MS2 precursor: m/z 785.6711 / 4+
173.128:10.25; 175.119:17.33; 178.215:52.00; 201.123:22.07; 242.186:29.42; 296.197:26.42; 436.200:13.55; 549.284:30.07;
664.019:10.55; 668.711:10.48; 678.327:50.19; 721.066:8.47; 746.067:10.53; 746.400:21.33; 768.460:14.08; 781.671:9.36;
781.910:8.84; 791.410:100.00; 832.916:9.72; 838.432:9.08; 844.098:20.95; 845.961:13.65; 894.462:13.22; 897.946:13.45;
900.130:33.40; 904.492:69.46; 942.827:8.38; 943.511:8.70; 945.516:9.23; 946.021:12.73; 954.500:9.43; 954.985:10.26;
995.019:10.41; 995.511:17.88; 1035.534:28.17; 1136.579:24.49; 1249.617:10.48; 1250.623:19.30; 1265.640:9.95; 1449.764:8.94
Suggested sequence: VTIKPAPETEKRPQDAKNTMILEIC[Carbamidomethyl]TR (confidence 99%)
Modified residues: carbamidomethylation on C25; Molecular formula: C134H231N39O43S2; Theoretical neutral mass: 3138.6529 Da; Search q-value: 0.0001; Neutral mass: 3138.655 Da
Interpreted peaks: y1 at 175.119, y3 at 436.200, y4 at 549.284, y5 at 678.327, y6 at 791.410, y7 at 904.492, y8 at 1035.534, y9 at 1136.579, y10 at 1250.623, y12 at 1449.764, y21^2 at 1265.640, y21^3 at 844.098, y23^3 at 900.130, y24^3 at 942.827, b2 at 201.123, b15^2 at 845.961, b17^2 at 945.516, b18^3 at 668.711, b20^3 at 746.067, b3-H2O at 296.197, a2 at 173.128, IK internal at 242.186, b20^3 13C at 746.400, b17^2 13C at 946.021

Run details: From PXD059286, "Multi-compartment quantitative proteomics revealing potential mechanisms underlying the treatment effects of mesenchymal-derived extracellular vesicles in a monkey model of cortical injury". Sampled organism(s): Macaca mulatta. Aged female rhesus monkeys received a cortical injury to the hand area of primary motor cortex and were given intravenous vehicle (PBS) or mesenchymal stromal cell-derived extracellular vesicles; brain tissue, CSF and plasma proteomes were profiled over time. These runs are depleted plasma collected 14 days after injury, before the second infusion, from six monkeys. The sample: material: depleted plasma; health: cortical injury of primary motor cortex; time: 14 days after injury (before second infusion). The digesting enzyme was trypsin. Spectra were acquired by HCD fragmentation; the instrument was Orbitrap Fusion Lumos.